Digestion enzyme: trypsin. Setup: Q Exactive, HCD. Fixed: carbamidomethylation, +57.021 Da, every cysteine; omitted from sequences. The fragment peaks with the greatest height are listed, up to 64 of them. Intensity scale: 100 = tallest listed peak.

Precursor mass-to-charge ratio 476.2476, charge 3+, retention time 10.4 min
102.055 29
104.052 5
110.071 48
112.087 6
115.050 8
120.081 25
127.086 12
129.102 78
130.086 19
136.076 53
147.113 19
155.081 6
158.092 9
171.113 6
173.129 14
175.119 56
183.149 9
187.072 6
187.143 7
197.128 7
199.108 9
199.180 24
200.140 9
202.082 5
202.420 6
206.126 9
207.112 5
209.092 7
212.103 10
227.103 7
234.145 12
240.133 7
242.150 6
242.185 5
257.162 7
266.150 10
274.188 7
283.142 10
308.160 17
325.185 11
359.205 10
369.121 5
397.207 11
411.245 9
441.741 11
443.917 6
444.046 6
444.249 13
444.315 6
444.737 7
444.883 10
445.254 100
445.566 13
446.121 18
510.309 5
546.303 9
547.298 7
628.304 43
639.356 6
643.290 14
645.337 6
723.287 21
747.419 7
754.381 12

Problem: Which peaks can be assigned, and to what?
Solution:
175.119,y_1
274.188,y_2
411.245,y_3
206.126,y_3^2
510.309,y_4
639.356,y_5
754.381,y_6
441.741,y_7^2
115.050,b_2
158.092,y_1-NH3
257.162,y_2-NH3
102.055,Imm-E
110.071,Imm-H
112.087,Imm-R-NH3

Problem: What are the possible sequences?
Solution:
- GGETSLKDEVHVR - very strong, 99%